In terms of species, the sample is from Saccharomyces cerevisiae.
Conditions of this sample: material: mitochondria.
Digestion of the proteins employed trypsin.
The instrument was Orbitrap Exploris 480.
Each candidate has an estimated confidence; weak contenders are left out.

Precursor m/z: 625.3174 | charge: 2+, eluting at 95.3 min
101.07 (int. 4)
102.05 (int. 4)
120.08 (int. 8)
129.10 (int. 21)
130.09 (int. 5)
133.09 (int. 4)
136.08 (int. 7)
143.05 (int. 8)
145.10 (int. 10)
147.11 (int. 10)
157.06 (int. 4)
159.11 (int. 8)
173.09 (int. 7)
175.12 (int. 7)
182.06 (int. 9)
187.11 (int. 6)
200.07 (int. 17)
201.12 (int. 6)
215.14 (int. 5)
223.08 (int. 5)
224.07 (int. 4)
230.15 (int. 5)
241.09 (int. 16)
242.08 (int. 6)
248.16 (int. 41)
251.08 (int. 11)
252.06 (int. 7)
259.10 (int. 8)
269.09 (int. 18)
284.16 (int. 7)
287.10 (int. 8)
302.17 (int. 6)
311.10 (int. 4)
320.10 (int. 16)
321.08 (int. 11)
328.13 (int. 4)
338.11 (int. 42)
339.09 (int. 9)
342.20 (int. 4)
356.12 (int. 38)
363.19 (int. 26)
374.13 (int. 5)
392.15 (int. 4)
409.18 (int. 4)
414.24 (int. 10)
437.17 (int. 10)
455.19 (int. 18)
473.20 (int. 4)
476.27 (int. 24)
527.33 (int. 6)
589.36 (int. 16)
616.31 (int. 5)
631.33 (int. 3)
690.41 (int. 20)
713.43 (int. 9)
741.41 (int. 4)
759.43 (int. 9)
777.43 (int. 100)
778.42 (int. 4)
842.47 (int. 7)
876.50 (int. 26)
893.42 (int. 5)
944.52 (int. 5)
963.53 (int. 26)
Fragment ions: 147.11 y1; 248.16 y2; 363.19 y3; 476.27 y4; 589.36 y5; 690.41 y6; 777.43 y7; 876.50 y8; 963.53 y9; 143.05 b1; 200.07 b2; 287.10 b3; 374.13 b4; 473.20 b5; 129.10 y1-H2O; 130.09 y1-NH3; 230.15 y2-H2O; 759.43 y7-H2O; 182.06 b2-H2O; 269.09 b3-H2O; 356.12 b4-H2O; 455.19 b5-H2O; 259.10 a3; 616.31 prec-H2O++; 159.11 internal SV-CO; 187.11 internal SV; 215.14 internal TI; 284.16 internal STI-H2O; 302.17 internal STI; 342.20 internal ILD
Proposed sequence: [+27.9949]-NGSSVSTILDTK (90%)
Modifications: formylation on the N-terminus | Chemical formula: C51H88N14O22 | Bonds covered: 11 of 11 | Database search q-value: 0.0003 | From protein: MICOS complex subunit MIC10 (MIC10, Q96VH5) | Protein positions: 22-33 | Species: Saccharomyces cerevisiae | Observed mass: 1248.620 Da